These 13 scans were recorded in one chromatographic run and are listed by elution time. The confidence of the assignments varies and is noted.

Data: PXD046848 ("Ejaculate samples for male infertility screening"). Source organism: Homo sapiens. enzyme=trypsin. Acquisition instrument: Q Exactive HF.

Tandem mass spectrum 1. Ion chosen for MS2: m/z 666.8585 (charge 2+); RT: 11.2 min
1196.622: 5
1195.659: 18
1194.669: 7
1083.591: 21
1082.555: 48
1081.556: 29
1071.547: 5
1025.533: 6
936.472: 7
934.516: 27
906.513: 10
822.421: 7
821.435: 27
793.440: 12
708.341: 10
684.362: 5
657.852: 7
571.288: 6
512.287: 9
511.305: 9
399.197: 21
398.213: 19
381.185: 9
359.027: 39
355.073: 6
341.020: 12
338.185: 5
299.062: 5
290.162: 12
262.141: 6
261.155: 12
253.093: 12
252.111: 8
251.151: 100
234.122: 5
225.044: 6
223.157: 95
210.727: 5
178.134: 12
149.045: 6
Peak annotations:
| m/z | ion |
|---|---|
| 262.141 | y2 |
| 399.197 | y3 |
| 512.287 | y4 |
| 1025.533 | y9 |
| 1082.555 | y10 |
| 1195.659 | y11 |
| 251.151 | b2 |
| 708.341 | b7 |
| 821.435 | b8 |
| 934.516 | b9 |
| 290.162 | b3-H2O |
| 223.157 | a2 |
| 793.440 | a8 |
| 657.852 | p-H2O++ |
| 253.093 | internal HN(deam) |
Interpretation: HLGGSQQLLHN(deam)K
Estimated confidence: 0.90
Alternatives: -
Matched intensity: 61%
Source protein: Semenogelin-1 (SEMG1, P04279)
Taxon: Homo sapiens
Neutral mass: 1331.702 Da

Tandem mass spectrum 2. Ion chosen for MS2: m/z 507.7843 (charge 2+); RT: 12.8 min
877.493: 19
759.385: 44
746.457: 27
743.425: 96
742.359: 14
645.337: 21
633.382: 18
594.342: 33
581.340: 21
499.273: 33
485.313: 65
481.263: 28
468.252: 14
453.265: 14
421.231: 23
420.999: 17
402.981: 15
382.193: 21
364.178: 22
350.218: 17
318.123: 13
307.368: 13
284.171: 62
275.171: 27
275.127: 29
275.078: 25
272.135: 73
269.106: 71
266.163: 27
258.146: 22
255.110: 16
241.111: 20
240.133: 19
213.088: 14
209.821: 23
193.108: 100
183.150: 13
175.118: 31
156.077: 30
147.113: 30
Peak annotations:
| m/z | ion |
|---|---|
| 147.113 | y1 |
| 284.171 | y2 |
| 421.231 | y3 |
| 633.382 | y5 |
| 746.457 | y6 |
| 877.493 | y7 |
| 269.106 | b2 |
| 382.193 | b3 |
| 481.263 | b4 |
| 594.342 | b5 |
| 364.178 | b3-H2O |
| 241.111 | a2 |
| 453.265 | a4 |
| 499.273 | p-NH3++ |
| 350.218 | internal VIH |
Interpretation: HMIVIHHK
Estimated confidence: 0.99
Alternatives: -
Matched intensity: 36%
Source protein: Semenogelin-2 (SEMG2, Q02383)
Taxon: Homo sapiens
Neutral mass: 1013.554 Da

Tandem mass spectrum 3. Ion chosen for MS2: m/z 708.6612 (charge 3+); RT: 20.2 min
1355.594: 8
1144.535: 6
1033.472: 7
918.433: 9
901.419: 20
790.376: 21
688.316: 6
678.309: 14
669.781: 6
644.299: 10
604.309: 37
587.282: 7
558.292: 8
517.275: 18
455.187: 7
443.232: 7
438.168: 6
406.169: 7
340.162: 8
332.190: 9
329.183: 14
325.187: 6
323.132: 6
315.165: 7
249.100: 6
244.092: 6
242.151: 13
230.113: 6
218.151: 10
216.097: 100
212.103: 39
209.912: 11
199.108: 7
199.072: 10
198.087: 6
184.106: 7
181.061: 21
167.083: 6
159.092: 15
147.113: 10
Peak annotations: none made
Interpretation: unknown
Neutral mass: 2122.962 Da

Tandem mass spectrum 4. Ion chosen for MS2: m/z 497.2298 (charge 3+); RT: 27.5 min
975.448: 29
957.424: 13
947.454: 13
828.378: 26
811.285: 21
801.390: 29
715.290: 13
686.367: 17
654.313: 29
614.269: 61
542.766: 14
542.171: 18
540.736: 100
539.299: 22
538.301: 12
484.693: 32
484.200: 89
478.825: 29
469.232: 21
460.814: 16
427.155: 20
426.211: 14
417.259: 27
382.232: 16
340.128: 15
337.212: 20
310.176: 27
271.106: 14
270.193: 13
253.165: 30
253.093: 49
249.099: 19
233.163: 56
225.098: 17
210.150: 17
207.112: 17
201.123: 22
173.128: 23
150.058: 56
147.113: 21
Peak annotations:
| m/z | ion |
|---|---|
| 150.058 | y1 |
| 417.259 | b3 |
| 801.390 | b7 |
| 975.448 | b9 |
| 614.269 | b11++ |
| 233.163 | a2 |
| 947.454 | a9 |
| 426.211 | internal RPGD |
| 427.155 | internal DSSH |
Interpretation: FLRPGDDSSHDLM
Estimated confidence: 0.99
Alternatives: -
Matched intensity: 28%
Source protein: Prostate-specific antigen (KLK3, P07288)
Taxon: Homo sapiens
Neutral mass: 1488.668 Da

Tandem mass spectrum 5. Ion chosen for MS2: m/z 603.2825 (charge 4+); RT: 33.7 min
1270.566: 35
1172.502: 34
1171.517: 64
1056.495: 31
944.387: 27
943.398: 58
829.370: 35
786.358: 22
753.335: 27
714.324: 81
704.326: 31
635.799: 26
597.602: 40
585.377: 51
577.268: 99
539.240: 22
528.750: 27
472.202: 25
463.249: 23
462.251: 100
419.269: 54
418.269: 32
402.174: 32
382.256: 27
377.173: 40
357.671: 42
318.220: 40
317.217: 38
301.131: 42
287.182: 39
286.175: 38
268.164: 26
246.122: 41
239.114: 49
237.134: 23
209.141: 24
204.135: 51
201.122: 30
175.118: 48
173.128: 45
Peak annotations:
| m/z | ion |
|---|---|
| 175.118 | y1 |
| 462.251 | y3 |
| 577.268 | y4 |
| 714.324 | y5 |
| 357.671 | y5++ |
| 829.370 | y6 |
| 943.398 | y7 |
| 472.202 | y7++ |
| 1056.495 | y8 |
| 528.750 | y8++ |
| 1171.517 | y9 |
| 1270.566 | y10 |
| 635.799 | y10++ |
| 704.326 | y11++ |
| 597.602 | y14+++ |
| 173.128 | internal SI-CO |
| 201.122 | internal SI |
| 209.141 | internal HV-CO |
| 237.134 | internal HV |
| 301.131 | internal YH |
Interpretation: GSFSIQHT(-h2o)YHVDINDHDWTR
Estimated confidence: 0.35
Alternatives: GS(-h2o)FSIQHTYHVDINDHDWTR (0.25); GSFS(-h2o)IQHTYHVDINDHDWTR (0.25)
Same sequence; the site is what is uncertain.
Source protein: Semenogelin-2 (SEMG2, Q02383)
Taxon: Homo sapiens
Neutral mass: 2409.101 Da

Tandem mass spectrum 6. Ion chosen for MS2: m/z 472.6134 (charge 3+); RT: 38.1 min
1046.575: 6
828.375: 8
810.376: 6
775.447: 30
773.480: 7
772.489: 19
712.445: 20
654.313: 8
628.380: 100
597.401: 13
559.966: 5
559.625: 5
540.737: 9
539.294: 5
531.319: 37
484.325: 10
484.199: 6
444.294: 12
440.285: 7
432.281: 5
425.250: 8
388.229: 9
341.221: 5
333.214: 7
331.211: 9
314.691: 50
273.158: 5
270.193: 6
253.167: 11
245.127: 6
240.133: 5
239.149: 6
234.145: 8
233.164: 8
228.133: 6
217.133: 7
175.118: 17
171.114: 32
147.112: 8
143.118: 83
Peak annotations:
| m/z | ion |
|---|---|
| 147.112 | y1 |
| 1046.575 | y9 |
| 341.221 | b6++ |
Interpretation: LQKPLTFNDLVK
Estimated confidence: 0.40
Alternatives: -
Neutral mass: 1414.818 Da

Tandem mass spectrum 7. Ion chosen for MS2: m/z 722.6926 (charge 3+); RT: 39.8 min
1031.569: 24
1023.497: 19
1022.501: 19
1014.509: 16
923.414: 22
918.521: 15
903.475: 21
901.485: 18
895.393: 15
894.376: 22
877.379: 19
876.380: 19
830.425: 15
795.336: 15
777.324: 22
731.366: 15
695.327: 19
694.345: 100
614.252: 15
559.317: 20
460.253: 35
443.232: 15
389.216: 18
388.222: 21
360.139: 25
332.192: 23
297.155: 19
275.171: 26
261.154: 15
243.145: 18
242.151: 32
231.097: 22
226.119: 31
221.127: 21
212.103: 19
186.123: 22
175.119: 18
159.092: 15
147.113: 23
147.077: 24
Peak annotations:
| m/z | ion |
|---|---|
| 147.077 | y1 |
| 275.171 | y2 |
| 389.216 | y3 |
| 460.253 | y4 |
| 559.317 | y5 |
| 795.336 | b8 |
| 443.232 | y4-NH3 |
| 1014.509 | y9-NH3 |
| 614.252 | b7-H2O |
| 777.324 | b8-H2O |
| 876.380 | b9-H2O |
| 877.379 | b9-NH3 |
| 360.139 | internal TEE |
Interpretation: QGGSQSSYVLQTEELVANKQ
Estimated confidence: 0.90
Alternatives: -
Matched intensity: 30%
Source protein: Semenogelin-1 (SEMG1, P04279)
Taxon: Homo sapiens
Neutral mass: 2165.056 Da

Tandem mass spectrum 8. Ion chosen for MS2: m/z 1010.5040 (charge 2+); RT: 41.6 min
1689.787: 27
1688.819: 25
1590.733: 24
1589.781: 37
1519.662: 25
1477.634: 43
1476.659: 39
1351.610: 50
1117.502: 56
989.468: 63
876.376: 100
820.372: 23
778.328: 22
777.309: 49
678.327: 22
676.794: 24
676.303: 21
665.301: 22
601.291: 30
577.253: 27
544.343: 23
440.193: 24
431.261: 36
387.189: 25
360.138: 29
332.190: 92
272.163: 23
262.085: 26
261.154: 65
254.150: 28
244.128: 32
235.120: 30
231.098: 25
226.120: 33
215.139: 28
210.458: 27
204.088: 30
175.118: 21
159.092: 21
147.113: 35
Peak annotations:
| m/z | ion |
|---|---|
| 147.113 | y1 |
| 261.154 | y2 |
| 332.190 | y3 |
| 431.261 | y4 |
| 544.343 | y5 |
| 1476.659 | b14 |
| 1688.819 | b16 |
| 244.128 | y2-NH3 |
| 440.193 | b5-H2O |
| 777.309 | b8-H2O |
| 876.376 | b9-H2O |
| 989.468 | b10-H2O |
Interpretation: QGGSQSSYVLQT(-h2o)EELVANK
Estimated confidence: 0.35
Alternatives: QGGSQSSYVLQTE(-h2o)ELVANK (0.25); QGGSQSSYVLQTEE(-h2o)LVANK (0.20)
Same sequence; the site is what is uncertain.
Neutral mass: 2018.993 Da

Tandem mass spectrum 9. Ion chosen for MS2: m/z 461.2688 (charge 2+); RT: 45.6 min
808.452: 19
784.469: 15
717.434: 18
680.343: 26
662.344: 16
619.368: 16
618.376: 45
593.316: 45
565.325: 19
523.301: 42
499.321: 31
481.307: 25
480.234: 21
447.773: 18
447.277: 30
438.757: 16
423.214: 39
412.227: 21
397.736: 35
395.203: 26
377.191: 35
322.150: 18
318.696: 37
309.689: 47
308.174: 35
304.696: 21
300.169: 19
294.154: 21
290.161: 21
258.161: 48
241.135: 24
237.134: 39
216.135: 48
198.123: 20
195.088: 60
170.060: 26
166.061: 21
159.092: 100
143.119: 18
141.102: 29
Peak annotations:
| m/z | ion |
|---|---|
| 216.135 | y2 |
| 523.301 | y5 |
| 808.452 | y7 |
| 300.169 | b2 |
| 593.316 | b5 |
| 198.123 | y2-H2O |
| 565.325 | a5 |
| 308.174 | internal HGL |
| 377.191 | internal HGLS(-h2o) |
| 423.214 | internal WVH |
| 480.234 | internal WVHG |
| 159.092 | immonium W |
Interpretation: LWVHGLS(-h2o)K
Estimated confidence: 0.55
Alternatives: -
Neutral mass: 920.523 Da

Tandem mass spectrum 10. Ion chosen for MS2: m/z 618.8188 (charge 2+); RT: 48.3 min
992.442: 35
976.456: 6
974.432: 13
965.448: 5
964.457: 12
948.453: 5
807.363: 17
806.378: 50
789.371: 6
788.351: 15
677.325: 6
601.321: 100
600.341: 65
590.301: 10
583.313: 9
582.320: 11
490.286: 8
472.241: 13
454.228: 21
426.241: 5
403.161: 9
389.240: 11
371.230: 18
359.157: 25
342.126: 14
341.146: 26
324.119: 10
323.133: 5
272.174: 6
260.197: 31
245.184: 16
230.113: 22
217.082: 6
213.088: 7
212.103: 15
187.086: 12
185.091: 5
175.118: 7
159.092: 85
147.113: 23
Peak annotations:
| m/z | ion |
|---|---|
| 245.184 | y2 |
| 590.301 | b5 |
| 677.325 | b6 |
| 806.378 | b7 |
| 992.442 | b8 |
| 788.351 | b7-H2O |
| 974.432 | b8-H2O |
| 964.457 | a8 |
| 403.161 | internal SEW |
| 159.092 | immonium W |
Interpretation: K(me)TC(cam)SVSEWII
Estimated confidence: 0.35
Alternatives: -
Neutral mass: 1235.623 Da

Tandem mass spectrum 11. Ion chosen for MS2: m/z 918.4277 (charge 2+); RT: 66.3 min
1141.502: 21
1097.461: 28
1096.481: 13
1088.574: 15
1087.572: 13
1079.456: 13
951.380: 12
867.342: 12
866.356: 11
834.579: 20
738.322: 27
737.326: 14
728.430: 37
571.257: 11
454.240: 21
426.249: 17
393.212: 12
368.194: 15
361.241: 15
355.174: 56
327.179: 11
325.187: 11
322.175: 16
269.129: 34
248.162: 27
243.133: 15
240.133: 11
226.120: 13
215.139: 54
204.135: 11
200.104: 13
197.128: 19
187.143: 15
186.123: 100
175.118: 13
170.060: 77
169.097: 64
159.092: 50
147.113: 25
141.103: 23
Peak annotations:
| m/z | ion |
|---|---|
| 147.113 | y1 |
| 248.162 | y2 |
| 361.241 | y3 |
| 728.430 | y7 |
| 243.133 | b2 |
| 322.175 | b3-H2O |
| 393.212 | b4-H2O |
| 215.139 | a2 |
| 240.133 | internal PAA |
| 355.174 | internal PAW |
| 368.194 | internal PAAQ |
| 159.092 | immonium W |
Interpretation: EIPAWVPFDPAAQITK with an iron(III) ion in place of three protons (+52.911 Da); the site is not settled
Estimated confidence: 0.40
Alternatives: -
Neutral mass: 1834.841 Da

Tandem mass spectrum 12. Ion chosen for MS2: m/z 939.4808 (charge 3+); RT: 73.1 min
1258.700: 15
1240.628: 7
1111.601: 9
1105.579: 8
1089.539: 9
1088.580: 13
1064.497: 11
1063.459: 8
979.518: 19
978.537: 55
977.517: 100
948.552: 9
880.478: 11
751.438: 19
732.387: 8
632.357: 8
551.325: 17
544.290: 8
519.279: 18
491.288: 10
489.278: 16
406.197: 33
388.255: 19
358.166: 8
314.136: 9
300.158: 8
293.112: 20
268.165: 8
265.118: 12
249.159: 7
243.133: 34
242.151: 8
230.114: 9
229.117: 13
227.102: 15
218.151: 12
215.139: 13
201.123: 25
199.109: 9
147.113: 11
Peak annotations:
| m/z | ion |
|---|---|
| 147.113 | y1 |
| 218.151 | y2 |
| 388.255 | y4 |
| 551.325 | y5 |
| 751.438 | y7 |
| 880.478 | y8 |
| 977.517 | y9 |
| 489.278 | y9++ |
| 1105.579 | y10 |
| 243.133 | b2 |
| 406.197 | b3 |
| 519.279 | b4 |
| 632.357 | b5 |
| 1240.628 | b10 |
| 201.123 | y2-NH3 |
| 1088.580 | y10-NH3 |
| 544.290 | y10-H2O++ |
| 215.139 | a2 |
| 491.288 | a4 |
| 199.109 | internal PE-CO |
| 227.102 | internal PE |
| 229.117 | internal DI |
| 230.114 | internal TQ |
| 242.151 | internal LQ |
| 265.118 | internal TY |
| 293.112 | internal EY |
| 314.136 | internal PES |
Interpretation: LEYILTQTYDIEDLQPESLYGLAK picked at isotope +1
Estimated confidence: 0.98
Alternatives: -
Matched intensity: 73%
Source protein: Cyclic GMP-AMP phosphodiesterase SMPDL3A (SMPDL3A, Q92484)
Taxon: Homo sapiens
Neutral mass: 2815.421 Da (M+1 peak)

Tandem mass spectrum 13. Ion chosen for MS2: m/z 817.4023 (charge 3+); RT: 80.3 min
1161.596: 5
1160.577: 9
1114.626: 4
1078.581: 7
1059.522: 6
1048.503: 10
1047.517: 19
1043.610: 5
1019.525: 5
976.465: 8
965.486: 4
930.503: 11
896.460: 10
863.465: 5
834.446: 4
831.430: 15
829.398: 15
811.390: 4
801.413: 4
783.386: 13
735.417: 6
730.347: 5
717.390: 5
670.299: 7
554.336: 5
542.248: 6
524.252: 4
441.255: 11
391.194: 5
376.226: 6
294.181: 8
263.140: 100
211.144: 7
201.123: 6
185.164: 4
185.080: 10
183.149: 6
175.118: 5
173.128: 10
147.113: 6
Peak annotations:
| m/z | ion |
|---|---|
| 175.118 | y1 |
| 735.417 | y6 |
| 863.465 | y7 |
| 1078.581 | y9 |
| 717.390 | y6-H2O |
| 1161.596 | y10-H2O |
| 730.347 | b7-H2O |
| 811.390 | p-NH3+++ |
Interpretation: DAMGFLLM(ox)FDLTSQQSFLNVR picked at isotope +1
Estimated confidence: 0.40
Alternatives: DAM(ox)GFLLMFDLTSQQSFLNVR picked at isotope +1 (0.20)
Same sequence; the site is what is uncertain.
Neutral mass: 2449.185 Da (M+1 peak)